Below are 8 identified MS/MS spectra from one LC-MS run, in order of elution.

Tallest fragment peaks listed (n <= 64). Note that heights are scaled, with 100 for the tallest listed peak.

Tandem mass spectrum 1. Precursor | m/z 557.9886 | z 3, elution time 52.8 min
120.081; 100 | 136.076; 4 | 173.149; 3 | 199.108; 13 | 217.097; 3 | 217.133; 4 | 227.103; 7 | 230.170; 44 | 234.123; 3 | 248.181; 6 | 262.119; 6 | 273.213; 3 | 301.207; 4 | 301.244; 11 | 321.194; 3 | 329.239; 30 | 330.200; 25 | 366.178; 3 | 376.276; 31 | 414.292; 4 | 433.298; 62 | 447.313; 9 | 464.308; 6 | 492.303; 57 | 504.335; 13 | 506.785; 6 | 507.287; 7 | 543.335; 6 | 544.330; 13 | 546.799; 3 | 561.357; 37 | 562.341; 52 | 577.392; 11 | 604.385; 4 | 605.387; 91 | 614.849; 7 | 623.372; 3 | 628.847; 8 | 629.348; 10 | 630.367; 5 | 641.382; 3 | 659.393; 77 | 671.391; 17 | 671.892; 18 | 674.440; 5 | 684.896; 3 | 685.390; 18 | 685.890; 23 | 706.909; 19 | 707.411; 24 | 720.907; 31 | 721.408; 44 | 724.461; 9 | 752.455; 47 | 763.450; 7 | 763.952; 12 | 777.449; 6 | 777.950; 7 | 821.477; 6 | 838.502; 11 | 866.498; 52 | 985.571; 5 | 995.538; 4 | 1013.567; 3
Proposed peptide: [TMT6plex]-VYLFNFPEGK[TMT6plex]
Confidence in the match: almost certain
Competing matches: none
Precursor mass error: +0.1 ppm
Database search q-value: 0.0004
Fragment annotation:
376.276,y1
433.298,y2
562.341,y3
659.393,y4
330.200,y4++
329.239,b1
492.303,b2
605.387,b3
752.455,b4
866.498,b5
1013.567,b6
544.330,y3-H2O
641.382,y4-H2O
321.194,y4-H2O++
301.244,a1
464.308,a2
577.392,a3
724.461,a4
838.502,a5
985.571,a6
199.108,PE-CO internal
227.103,PE internal
234.123,FN-CO internal
262.119,FN internal
120.081,immonium F
136.076,immonium Y
230.170,tag ion

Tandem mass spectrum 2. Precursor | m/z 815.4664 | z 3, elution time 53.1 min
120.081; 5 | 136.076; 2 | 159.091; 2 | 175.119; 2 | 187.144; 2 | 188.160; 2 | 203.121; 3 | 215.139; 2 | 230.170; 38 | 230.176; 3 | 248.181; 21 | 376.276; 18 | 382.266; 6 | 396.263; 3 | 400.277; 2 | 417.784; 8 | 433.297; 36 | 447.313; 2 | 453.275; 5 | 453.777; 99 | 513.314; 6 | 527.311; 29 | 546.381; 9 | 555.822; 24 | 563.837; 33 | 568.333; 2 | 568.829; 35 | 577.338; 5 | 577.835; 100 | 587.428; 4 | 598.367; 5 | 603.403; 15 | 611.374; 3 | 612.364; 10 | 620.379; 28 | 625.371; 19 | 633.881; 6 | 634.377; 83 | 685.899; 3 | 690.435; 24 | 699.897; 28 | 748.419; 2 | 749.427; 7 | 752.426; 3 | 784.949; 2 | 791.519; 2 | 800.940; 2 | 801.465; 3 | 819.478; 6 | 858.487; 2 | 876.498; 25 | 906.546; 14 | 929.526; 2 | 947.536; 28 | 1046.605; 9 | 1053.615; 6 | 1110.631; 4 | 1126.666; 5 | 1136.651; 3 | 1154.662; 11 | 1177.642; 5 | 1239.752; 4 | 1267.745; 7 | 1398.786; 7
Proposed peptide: [TMT6plex]-K[TMT6plex]GFDFTLMVAGESGLGK[TMT6plex]
Confidence in the match: almost certain
Competing matches: none
Precursor mass error: +0.8 ppm
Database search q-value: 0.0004
Fragment annotation:
376.276,y1
433.297,y2
546.381,y3
603.403,y4
690.435,y5
819.478,y6
876.498,y7
947.536,y8
1046.605,y9
1177.642,y10
587.428,b1
791.519,b3
396.263,b3++
906.546,b4
453.777,b4++
1053.615,b5
527.311,b5++
1154.662,b6
577.835,b6++
1267.745,b7
634.377,b7++
1398.786,b8
699.897,b8++
749.427,b9++
784.949,b10++
801.465,y6-H2O
858.487,y7-H2O
929.526,y8-H2O
1136.651,b6-H2O
568.829,b6-H2O++
625.371,b7-H2O++
1126.666,a6
1239.752,a7
187.144,TL-CO internal
215.139,TL internal
120.081,immonium F
230.170,tag ion

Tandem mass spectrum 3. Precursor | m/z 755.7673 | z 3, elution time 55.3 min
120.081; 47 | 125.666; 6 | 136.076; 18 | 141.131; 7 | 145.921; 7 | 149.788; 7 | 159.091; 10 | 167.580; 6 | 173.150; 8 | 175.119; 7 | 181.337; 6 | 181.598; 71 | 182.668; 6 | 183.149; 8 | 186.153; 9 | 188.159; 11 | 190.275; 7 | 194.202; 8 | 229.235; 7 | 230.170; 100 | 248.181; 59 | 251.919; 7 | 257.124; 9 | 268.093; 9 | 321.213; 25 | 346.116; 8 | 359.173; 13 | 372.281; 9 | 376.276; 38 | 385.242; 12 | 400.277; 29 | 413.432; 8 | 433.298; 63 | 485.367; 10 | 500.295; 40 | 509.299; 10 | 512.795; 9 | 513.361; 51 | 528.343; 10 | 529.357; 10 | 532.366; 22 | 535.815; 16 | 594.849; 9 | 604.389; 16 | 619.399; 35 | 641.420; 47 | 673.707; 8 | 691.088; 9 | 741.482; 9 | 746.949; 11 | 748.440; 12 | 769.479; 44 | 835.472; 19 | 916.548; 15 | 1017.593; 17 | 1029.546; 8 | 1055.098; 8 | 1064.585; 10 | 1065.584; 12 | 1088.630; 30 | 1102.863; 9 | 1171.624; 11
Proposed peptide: [TMT6plex]-GLIQQFTAITGASESVGK[TMT6plex]
Confidence in the match: almost certain
Competing matches: none
Precursor mass error: +0.8 ppm
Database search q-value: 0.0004
Fragment annotation:
376.276,y1
433.298,y2
532.366,y3
619.399,y4
748.440,y5
835.472,y6
1064.585,y9
400.277,b2
513.361,b3
641.420,b4
769.479,b5
916.548,b6
1017.593,b7
1088.630,b8
372.281,a2
485.367,a3
741.482,a5
257.124,QQ internal
120.081,immonium F
230.170,tag ion
1065.584,y9 M+1

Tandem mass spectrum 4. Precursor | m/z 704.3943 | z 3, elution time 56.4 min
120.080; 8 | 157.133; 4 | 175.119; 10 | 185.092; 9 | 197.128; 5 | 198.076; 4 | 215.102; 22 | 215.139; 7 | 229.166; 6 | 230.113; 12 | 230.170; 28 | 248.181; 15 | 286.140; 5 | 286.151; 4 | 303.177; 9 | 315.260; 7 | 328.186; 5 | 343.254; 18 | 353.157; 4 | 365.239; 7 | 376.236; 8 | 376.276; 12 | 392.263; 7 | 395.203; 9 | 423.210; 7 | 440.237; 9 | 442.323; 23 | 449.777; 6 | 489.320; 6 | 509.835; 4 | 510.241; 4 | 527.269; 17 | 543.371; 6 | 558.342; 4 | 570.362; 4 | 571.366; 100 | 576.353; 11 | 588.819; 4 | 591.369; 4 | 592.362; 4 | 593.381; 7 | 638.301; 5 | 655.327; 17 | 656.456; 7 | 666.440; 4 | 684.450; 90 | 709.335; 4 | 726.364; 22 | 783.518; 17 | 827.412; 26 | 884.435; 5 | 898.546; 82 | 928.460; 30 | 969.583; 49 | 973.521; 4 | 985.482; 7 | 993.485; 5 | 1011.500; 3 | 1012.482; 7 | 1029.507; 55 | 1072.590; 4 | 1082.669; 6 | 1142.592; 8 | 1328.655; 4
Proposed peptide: [TMT6plex]-IVEIVDAITTTAQSHQR
Confidence in the match: almost certain
Competing matches: none
Precursor mass error: +1.2 ppm
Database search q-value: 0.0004
Fragment annotation:
175.119,y1
303.177,y2
440.237,y3
527.269,y4
655.327,y5
726.364,y6
827.412,y7
928.460,y8
1029.507,y9
1142.592,y10
1328.655,y12
343.254,b1
442.323,b2
571.366,b3
684.450,b4
783.518,b5
898.546,b6
969.583,b7
1082.669,b8
286.151,y2-NH3
423.210,y3-NH3
510.241,y4-NH3
638.301,y5-NH3
709.335,y6-NH3
1011.500,y9-H2O
1012.482,y9-NH3
666.440,b4-H2O
315.260,a1
543.371,a3
656.456,a4
197.128,IT-H2O internal
215.102,VD internal
215.139,IT internal
286.140,VDA internal
328.186,IVD internal
353.157,QSH internal
230.170,tag ion

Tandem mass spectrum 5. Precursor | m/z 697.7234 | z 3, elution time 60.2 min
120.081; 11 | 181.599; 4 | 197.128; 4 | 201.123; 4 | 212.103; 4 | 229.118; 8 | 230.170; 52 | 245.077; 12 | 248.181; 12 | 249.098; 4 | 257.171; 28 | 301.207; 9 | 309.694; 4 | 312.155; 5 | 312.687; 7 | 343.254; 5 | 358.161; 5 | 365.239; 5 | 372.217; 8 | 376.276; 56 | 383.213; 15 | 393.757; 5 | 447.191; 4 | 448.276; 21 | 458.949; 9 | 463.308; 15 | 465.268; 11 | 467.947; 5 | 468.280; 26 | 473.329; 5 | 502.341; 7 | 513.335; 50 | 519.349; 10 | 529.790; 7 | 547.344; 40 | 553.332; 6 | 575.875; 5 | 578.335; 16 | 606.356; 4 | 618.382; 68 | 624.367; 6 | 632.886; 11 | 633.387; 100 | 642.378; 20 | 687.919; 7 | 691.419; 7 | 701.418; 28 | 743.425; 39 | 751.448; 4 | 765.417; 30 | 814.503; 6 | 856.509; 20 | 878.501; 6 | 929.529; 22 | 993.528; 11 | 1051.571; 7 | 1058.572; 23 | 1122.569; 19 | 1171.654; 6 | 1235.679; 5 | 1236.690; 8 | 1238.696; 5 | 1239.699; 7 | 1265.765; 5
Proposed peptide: [TMT6plex]-AFVAM[Oxidation]LDELLTEHK[TMT6plex]
Confidence in the match: almost certain
Competing matches: none
Precursor mass error: -0.2 ppm
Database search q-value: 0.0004
Fragment annotation:
376.276,y1
513.335,y2
257.171,y2++
642.378,y3
743.425,y4
372.217,y4++
856.509,y5
301.207,b1
448.276,b2
547.344,b3
618.382,b4
765.417,b5
878.501,b6
993.528,b7
1122.569,b8
624.367,y3-H2O
312.687,y3-H2O++
701.418,b5-CH4SO
814.503,b6-CH4SO
929.529,b7-CH4SO
1058.572,b8-CH4SO
1171.654,b9-CH4SO
519.349,a3
201.123,LD-CO internal
229.118,LD internal
245.077,DE internal
358.161,LDE internal
447.191,AM[Oxidation]LD internal
120.081,immonium F
230.170,tag ion

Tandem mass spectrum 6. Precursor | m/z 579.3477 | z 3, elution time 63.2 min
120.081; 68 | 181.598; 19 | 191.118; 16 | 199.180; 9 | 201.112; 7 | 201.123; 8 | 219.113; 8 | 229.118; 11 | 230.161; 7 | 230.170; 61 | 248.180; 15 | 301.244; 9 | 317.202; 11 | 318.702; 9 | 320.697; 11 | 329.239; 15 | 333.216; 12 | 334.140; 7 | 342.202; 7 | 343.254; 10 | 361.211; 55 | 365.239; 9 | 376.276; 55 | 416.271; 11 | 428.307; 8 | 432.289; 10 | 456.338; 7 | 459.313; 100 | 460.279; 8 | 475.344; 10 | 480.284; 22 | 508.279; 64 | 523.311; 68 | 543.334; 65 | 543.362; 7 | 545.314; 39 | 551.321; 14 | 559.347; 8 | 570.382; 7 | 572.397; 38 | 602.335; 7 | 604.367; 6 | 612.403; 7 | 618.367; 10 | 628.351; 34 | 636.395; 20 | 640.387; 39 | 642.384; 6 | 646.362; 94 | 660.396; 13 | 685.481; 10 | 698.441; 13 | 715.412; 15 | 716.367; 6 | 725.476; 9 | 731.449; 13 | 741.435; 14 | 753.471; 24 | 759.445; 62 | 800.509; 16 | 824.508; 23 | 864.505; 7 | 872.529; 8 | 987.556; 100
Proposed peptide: [TMT6plex]-SVETLLDLIM[Oxidation]K[TMT6plex]
Confidence in the match: almost certain
Competing matches: none
Precursor mass error: +0.3 ppm
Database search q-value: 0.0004
Fragment annotation:
376.276,y1
523.311,y2
636.395,y3
318.702,y3++
864.505,y5
317.202,b1
416.271,b2
545.314,b3
646.362,b4
759.445,b5
872.529,b6
987.556,b7
459.313,y2-CH4SO
572.397,y3-CH4SO
685.481,y4-CH4SO
800.509,y5-CH4SO
628.351,b4-H2O
741.435,b5-H2O
618.367,a4
731.449,a5
342.202,LLD internal
230.170,tag ion

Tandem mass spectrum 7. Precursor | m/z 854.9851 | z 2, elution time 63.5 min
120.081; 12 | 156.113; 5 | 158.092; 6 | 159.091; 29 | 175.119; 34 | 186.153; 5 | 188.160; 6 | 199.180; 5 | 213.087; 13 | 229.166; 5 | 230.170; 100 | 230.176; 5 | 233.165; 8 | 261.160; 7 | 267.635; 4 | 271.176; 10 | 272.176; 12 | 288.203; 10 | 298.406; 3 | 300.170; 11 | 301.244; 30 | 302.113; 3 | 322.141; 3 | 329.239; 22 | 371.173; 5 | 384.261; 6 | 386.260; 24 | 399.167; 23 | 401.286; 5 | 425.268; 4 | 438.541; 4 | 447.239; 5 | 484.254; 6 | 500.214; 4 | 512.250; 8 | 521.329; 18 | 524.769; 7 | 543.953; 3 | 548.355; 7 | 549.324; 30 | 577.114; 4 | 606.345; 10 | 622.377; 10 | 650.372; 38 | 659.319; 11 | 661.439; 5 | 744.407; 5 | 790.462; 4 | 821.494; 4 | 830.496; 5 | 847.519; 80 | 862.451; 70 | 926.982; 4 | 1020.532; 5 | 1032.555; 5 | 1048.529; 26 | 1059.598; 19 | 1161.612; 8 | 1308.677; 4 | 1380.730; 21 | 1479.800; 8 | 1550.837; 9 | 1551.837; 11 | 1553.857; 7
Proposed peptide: [TMT6plex]-VGYTPDWIFLLR
Confidence in the match: almost certain
Competing matches: none
Precursor mass error: +0.3 ppm
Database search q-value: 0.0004
Fragment annotation:
175.119,y1
288.203,y2
401.286,y3
548.355,y4
661.439,y5
847.519,y6
1059.598,y8
1380.730,y11
329.239,b1
386.260,b2
549.324,b3
650.372,b4
862.451,b6
1048.529,b7
1161.612,b8
1308.677,b9
158.092,y1-NH3
271.176,y2-NH3
384.261,y3-NH3
830.496,y6-NH3
301.244,a1
521.329,a3
622.377,a4
1020.532,a7
213.087,PD internal
233.165,IF-CO internal
261.160,IF internal
272.176,WI-CO internal
300.170,WI internal
302.113,DW internal
322.141,GYT internal
399.167,PDW internal
447.239,WIF internal
500.214,TPDW internal
512.250,PDWI internal
659.319,PDWIF internal
120.081,immonium F
159.091,immonium W
230.170,tag ion

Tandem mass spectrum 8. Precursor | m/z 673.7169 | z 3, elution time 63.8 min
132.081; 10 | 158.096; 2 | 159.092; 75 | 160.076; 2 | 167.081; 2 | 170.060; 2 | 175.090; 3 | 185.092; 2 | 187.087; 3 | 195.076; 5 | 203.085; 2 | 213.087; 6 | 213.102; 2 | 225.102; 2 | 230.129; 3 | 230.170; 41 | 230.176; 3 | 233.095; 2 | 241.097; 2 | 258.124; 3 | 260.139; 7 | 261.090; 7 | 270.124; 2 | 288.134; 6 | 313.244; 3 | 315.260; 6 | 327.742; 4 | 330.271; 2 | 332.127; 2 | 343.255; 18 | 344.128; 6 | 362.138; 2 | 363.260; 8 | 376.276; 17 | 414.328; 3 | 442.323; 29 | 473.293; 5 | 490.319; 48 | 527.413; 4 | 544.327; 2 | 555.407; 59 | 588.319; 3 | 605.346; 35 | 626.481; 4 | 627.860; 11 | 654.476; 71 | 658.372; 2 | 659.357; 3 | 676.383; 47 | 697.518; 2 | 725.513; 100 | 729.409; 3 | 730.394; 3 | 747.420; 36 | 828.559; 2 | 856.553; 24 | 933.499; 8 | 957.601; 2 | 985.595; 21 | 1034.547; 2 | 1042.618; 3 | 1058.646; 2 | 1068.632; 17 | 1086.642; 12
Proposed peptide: [TMT6plex]-IVLVAMETWAADNK[TMT6plex]
Confidence in the match: almost certain
Competing matches: none
Precursor mass error: +0.6 ppm
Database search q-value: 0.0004
Fragment annotation:
376.276,y1
490.319,y2
605.346,y3
676.383,y4
747.420,y5
933.499,y6
1034.547,y7
343.255,b1
442.323,b2
555.407,b3
654.476,b4
725.513,b5
856.553,b6
985.595,b7
1086.642,b8
473.293,y2-NH3
588.319,y3-NH3
658.372,y4-H2O
659.357,y4-NH3
729.409,y5-H2O
730.394,y5-NH3
1068.632,b8-H2O
315.260,a1
414.328,a2
527.413,a3
626.481,a4
697.518,a5
828.559,a6
957.601,a7
1058.646,a8
175.090,AM-CO internal
203.085,AM internal
230.129,WA-CO internal
233.095,ME-CO internal
258.124,WA internal
260.139,TW-CO internal
261.090,ME internal
270.124,TW-H2O internal
288.134,TW internal
332.127,AME internal
344.128,MET-H2O internal
362.138,MET internal
159.092,immonium W
230.170,tag ion

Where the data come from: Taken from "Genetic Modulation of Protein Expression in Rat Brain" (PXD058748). Organism of origin: Rattus norvegicus. Brain proteomes of two parental rat strains and 29 HXB/BXH recombinant inbred strains were profiled by TMT-based proteomics to map genetic regulation of protein expression. Runs are fractions of pooled TMT-labelled samples, so individual strains are mixed within each run. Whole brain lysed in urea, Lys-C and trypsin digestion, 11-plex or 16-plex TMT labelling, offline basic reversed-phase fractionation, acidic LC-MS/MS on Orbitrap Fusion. Proteolysis: trypsin. The peptide ions were fragmented by HCD; the mass spectrometer was Orbitrap Fusion.